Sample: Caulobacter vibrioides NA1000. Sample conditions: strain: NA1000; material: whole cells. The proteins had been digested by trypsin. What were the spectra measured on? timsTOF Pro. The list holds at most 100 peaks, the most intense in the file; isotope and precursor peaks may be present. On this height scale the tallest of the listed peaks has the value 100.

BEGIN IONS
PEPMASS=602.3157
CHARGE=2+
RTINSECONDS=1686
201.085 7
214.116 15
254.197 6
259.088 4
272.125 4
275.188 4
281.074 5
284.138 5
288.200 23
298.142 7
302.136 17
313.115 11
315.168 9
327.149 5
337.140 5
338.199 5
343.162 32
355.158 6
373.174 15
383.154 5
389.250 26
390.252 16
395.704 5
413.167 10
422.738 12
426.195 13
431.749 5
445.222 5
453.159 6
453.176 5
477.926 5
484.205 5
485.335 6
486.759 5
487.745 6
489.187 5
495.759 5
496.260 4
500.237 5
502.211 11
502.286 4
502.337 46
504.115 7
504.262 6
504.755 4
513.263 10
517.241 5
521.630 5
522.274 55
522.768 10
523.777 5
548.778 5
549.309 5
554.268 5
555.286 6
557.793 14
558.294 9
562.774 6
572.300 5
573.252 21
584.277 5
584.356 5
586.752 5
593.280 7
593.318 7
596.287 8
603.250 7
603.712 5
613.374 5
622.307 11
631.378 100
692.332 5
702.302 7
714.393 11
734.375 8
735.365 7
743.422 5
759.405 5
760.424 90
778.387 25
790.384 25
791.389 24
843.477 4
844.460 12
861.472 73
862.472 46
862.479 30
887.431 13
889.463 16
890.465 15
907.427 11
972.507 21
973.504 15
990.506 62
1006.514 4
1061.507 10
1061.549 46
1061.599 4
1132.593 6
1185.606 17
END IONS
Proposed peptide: AAAETEELTLR (confidence 99%)
PTMs: none; Formula: C50H86N14O20; Monoisotopic mass: 1202.6143 Da; Precursor mass error: +2.1 ppm; Backbone bonds with an ion: 9 of 10; Protein: DNA repair protein RecN (CCNA_02062, A0A0H3C835); Location: 184-194; Observed mass: 1202.617 Da; Residues the ladder does not order: L10-R11
Peak labels:
201.085: AE internal
214.116: b3
272.125: AAE internal
288.200: y2
302.136: AET internal
315.168: a4
343.162: b4
373.174: AAET internal
389.250: y3
426.195: b5-H2O
486.759: y8-H2O^2
489.187: ETEE internal
495.759: y8^2
496.260: y8^2 isotope
502.337: y4
522.274: y9-H2O^2
522.768: y9-NH3^2
557.793: y10-H2O^2
558.294: y10-H2O^2 isotope
573.252: b6
593.318: p-H2O^2
613.374: y5-H2O
631.378: y5
702.302: b7
760.424: y6
861.472: y7
862.472: y7 isotope
862.479: y7 isotope
972.507: y8-H2O
973.504: y8-H2O isotope
990.506: y8
1061.549: y9
1132.593: y10